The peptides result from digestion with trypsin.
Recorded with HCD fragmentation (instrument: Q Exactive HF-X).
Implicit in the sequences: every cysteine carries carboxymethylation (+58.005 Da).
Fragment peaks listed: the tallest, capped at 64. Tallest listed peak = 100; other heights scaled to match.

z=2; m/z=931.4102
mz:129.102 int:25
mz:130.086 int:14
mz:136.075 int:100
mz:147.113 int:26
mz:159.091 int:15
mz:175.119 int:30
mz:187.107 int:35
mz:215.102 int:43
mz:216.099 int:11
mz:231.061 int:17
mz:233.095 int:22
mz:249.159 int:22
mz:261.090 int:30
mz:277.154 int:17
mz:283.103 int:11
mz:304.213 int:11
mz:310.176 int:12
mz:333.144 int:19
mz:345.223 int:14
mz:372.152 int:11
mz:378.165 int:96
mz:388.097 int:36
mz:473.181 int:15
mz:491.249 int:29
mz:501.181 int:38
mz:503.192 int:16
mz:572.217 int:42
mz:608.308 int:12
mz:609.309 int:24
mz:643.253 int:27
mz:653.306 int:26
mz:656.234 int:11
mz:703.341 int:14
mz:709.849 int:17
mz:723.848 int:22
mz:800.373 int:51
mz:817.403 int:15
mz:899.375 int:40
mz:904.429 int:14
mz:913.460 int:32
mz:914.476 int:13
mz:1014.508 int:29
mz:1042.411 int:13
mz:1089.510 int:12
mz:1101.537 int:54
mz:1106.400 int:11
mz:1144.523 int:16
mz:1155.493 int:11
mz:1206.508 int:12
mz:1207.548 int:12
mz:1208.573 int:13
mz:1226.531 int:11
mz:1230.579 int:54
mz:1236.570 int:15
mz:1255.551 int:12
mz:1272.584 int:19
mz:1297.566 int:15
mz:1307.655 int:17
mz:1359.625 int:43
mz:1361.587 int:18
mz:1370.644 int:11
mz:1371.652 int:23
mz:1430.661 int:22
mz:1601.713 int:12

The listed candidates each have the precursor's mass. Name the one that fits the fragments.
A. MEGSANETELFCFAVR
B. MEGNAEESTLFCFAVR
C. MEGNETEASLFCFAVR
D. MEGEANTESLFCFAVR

(B)
Per candidate, the matched b and y ions number 8 for A, 13 for B, 8 for C and 8 for D.

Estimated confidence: firm
Annotated peaks:
y1+ +R 175.119
y3+ +AV 345.223
y5+ +CF 653.306
y6+ +F 800.373
y7+ +L 913.460
y8+ +T 1014.508
y9+ +S 1101.537
y10+ +E 1230.579
y11+ +E 1359.625
y12+ +A 1430.661
y14+ +GN 1601.713
b2+ +ME 261.090
b5+ +GNA 503.192
a2+ 233.095
int(EGNA) 372.152